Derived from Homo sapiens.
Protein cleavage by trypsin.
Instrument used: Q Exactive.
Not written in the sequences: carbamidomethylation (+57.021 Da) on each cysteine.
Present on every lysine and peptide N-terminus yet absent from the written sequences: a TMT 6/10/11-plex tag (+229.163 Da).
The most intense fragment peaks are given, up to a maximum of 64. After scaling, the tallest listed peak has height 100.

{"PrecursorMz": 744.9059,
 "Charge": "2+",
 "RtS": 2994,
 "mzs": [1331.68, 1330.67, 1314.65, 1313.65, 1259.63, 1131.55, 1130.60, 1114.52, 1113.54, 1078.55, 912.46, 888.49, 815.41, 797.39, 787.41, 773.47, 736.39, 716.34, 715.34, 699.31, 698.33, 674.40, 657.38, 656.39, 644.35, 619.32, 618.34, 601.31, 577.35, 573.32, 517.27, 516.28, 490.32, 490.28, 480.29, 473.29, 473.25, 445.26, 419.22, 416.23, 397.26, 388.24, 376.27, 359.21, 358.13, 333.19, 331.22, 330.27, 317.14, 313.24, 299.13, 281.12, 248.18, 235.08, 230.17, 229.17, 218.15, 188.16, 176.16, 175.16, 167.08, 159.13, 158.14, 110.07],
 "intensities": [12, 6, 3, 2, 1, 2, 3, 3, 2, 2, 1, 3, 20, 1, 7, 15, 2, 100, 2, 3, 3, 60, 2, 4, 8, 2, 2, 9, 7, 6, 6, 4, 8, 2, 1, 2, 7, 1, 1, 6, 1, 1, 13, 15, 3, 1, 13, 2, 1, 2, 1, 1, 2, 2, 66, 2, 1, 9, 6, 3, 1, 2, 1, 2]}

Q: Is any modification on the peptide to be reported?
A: Nope.

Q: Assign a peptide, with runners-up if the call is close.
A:
1. EGGQDVPSNK: 99%

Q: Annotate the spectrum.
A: 716.34: b5, 230.17: tag ion, 674.40: y4, 815.41: b6, 359.21: b1, 773.47: y5, 331.22: a1, 376.27: y1, 601.31: b4, 490.32: y2, 787.41: a6, 577.35: y3, 473.25: b3, 416.23: b2, 573.32: a4, 656.39: y4-H2O, 698.33: b5-H2O, 1130.60: y9, 888.49: y6, 699.31: b5-NH3, 358.13: internal-GGQD, 657.38: y4-NH3, 473.29: y2-NH3, 1113.54: b9, 736.39: parent-NH3 2+, 388.24: a2, 912.46: b7, 299.13: internal-PSN, 281.12: internal-PSN-H2O, 445.26: a3, 797.39: b6-H2O

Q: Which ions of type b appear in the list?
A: b1, b2, b3, b4, b5, b6, b7 and b9.